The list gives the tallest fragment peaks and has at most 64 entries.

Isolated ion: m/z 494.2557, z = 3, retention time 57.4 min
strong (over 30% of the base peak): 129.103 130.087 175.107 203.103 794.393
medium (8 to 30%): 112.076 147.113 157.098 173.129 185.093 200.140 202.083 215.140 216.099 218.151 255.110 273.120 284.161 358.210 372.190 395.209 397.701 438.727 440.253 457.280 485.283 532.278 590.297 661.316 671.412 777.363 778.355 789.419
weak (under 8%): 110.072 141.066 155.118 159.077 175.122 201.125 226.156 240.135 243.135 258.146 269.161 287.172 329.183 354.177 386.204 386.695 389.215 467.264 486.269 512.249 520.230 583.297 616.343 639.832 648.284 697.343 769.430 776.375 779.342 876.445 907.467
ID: TTVGTNIPNGHNQK
ID confidence: almost certain
Mods: none; Molecular formula: C61H101N21O22; Calculated monoisotopic mass: 1479.7430 Da; Precursor mass error: +1.5 ppm; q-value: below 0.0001; Protein: Activating transcription factor 7-interacting protein 2 (Atf7ip2, Q3UL97); Location: 40-53; Species: Mus musculus; Measured neutral mass: 1479.745 Da; Stretches of unproven order: G4-N6, G10-H11, N12-Q13
Identified fragments:
110.072  H immonium
129.103  y1-H2O
130.087  y1-NH3
141.066  internal GT-H2O
147.113  y1
157.098  internal VG
159.077  internal GT
173.129  internal TV-CO
175.107  a2
185.093  b2-H2O
201.125  internal TV
203.103  b2
216.099  internal TN
255.110  internal GTN-H2O
258.146  y2-NH3
273.120  internal GTN
284.161  b3-H2O
329.183  internal TNI
372.190  y3-NH3
386.204  internal GTNI
389.215  y3
397.701  y7^2
520.230  internal PNGHN
583.297  y5
590.297  y11^2
639.832  y12^2
648.284  internal PNGHNQ
697.343  y6
777.363  y7-NH3
794.393  y7
907.467  y8

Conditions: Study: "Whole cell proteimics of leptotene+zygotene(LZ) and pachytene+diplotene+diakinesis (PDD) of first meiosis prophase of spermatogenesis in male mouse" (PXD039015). The sample was sourced from Mus musculus. The study asks how L-2-hydroxyglutarate made by the testis-specific lactate dehydrogenase C affects centromeres and heterochromatin during male meiosis. This dataset compares whole-cell proteomes of FACS-sorted leptotene/zygotene cells with pachytene/diplotene/diakinesis germ cells from reporter mouse testes, with five to six replicates per stage. For digestion, trypsin was used. Run on Q Exactive Plus, fragmented with HCD.